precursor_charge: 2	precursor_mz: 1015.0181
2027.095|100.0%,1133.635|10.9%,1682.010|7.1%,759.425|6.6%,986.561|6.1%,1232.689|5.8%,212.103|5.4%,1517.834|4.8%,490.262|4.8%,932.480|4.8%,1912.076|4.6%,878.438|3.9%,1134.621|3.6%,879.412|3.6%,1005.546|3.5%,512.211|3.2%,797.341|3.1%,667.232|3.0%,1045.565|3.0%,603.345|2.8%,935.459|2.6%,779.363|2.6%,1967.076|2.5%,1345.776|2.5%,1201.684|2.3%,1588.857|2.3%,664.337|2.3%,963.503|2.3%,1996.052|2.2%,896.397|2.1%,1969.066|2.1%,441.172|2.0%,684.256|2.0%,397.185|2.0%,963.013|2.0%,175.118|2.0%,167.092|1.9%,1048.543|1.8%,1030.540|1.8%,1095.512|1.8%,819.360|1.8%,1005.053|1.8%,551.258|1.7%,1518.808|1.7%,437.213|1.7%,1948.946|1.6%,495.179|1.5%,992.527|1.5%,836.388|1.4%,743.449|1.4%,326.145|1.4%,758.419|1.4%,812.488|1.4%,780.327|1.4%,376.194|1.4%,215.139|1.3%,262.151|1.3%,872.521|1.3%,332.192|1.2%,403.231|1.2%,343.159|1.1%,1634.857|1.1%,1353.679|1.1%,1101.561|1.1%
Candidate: DPNNAD[Carbamidomethyl]LVFNLGVLSANAK
Posterior probability: 0.90
Mods: carbamidomethylation on D6; Precursor error: -2.9 ppm; Intensity explained: 27%; Cleavages seen: 12 of 18; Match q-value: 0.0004; Source protein: Tetratricopeptide TPR_2 repeat protein (Fjoh_2585, A5FGQ1); Residues the ladder does not order: D1-N4, G12-V13, N17-K19
Explained peaks:
internal PNN 326.145
y3 332.192
internal PNNA 397.185
y4 403.231
b4 441.172
y5 490.262
b5-NH3 495.179
b5 512.211
y6 603.345
b6-NH3 667.232
b6 684.256
y8 759.425
b7-NH3 780.327
b7 797.341
y9 872.521
b8 896.397
y10 986.561
y11 1133.635
y12 1232.689
y13 1345.776
y14 1517.834
y15 1588.857

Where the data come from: Sample source (organism): Flavobacterium johnsoniae. The sample: strain: CJ1827 (streptomycin-resistant derivative of ATCC 17061); material: cell lysate; medium: Casitone Yeast Extract (CYE); extract: anti-GFP co-immunoprecipitation after DSSO cross-linking. The digest was prepared with trypsin. Instrument | Q Exactive Plus. The peak lists were processed by MaxQuant, which moves fragments of known charge to their 1+ m/z.